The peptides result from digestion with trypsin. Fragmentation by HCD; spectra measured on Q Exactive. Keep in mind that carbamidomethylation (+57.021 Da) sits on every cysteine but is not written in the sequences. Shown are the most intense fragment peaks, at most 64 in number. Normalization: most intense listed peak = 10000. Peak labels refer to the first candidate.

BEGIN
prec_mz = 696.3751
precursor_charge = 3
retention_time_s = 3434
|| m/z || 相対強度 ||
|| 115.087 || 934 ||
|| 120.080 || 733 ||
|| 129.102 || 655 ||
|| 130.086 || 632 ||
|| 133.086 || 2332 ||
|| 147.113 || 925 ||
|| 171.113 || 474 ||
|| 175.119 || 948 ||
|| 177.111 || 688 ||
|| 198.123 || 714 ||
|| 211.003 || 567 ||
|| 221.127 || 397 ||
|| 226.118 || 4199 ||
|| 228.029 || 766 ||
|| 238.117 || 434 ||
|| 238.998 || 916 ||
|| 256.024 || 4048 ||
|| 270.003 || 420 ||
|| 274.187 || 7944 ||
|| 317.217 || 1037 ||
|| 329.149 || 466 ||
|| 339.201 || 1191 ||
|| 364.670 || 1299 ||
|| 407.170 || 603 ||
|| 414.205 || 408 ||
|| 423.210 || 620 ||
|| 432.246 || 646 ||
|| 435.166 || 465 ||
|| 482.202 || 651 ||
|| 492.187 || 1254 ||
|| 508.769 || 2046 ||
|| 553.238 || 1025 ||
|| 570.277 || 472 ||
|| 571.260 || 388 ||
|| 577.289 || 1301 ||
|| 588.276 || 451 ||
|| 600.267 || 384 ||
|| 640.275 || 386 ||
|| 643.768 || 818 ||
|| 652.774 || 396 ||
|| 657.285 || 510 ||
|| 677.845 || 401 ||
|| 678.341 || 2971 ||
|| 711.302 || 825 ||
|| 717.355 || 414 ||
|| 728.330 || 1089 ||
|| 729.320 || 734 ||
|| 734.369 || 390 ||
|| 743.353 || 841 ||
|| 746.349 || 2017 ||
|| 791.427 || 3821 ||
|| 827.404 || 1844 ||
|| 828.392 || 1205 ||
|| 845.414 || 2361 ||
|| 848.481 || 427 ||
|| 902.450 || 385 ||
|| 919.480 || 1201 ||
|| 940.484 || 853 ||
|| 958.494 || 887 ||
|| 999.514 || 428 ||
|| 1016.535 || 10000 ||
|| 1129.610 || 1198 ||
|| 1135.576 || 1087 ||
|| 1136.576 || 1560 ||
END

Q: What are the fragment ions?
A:
175.12: y1 +R
274.19: y2 +V
577.29: y5 +STD
678.34: y6 +T
791.43: y7 +L
919.48: y8 +Q
1016.54: y9 +P
508.77: y9^2
1129.61: y10 +L
588.28: b6
746.35: b8 +SA
845.41: b9 +V
958.49: b10 +I
902.45: y8-NH3
999.51: y9-NH3
728.33: b8-H2O
729.32: b8-NH3
827.40: b9-H2O
828.39: b9-NH3
940.48: b10-H2O
171.11: internal-AV
198.12: internal-PQ-CO
226.12: internal-PQ
339.20: internal-LPQ
120.08: imm F

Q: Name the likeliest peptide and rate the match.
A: QFGPSASAVILPQLTSTDVR
Certainty: confident, 99%